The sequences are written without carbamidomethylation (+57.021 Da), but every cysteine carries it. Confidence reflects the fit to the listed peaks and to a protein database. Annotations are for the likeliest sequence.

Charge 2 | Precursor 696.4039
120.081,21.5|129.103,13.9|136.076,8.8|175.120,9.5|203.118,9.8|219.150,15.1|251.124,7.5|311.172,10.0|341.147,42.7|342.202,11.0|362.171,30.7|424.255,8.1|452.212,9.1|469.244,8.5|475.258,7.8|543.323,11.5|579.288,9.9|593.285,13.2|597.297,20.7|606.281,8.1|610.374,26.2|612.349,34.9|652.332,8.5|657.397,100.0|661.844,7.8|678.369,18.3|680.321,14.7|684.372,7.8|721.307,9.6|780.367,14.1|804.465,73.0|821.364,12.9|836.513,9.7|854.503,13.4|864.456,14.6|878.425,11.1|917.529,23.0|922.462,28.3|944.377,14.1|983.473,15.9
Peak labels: 657.397 [y7] | 804.465 [y8 +F] | 362.171 [b3 +FVD] | 475.258 [b4 +L] | 129.103 [y1-H2O] | 543.323 [y6-NH3] | 219.150 [a2] | 311.172 [internal PGGV] | 342.202 [internal DLL] | 424.255 [internal PGGVL] | 120.081 [Imm-F]
Peptide call: FVDLLFPGGVLSK
How sure: 90%
Modifications: none; Formula: C68H106N14O17; Theoretical neutral mass: 1390.7860 Da; Intensity explained: 41%; Taxon: Toxoplasma gondii; Neutral mass: 1390.793 Da; Order not fixed by the main ion series: F1-D3, P7-K13

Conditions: The study covers Homo sapiens and Toxoplasma gondii RH. Conditions of this sample: strain: RH AP2XII-1 mAID / AP2XI-2 mAID; material: infected human foreskin fibroblast cells; genotype: AP2XII-1 and AP2XI-2 conditional double knockdown (auxin-inducible degron); treatment: indole-3-acetic acid (AP2 depletion); time: 48 h; medium: DMEM with 10% fetal bovine serum. Protein digestion was performed with trypsin. Mass spectrometer used: Q Exactive HF.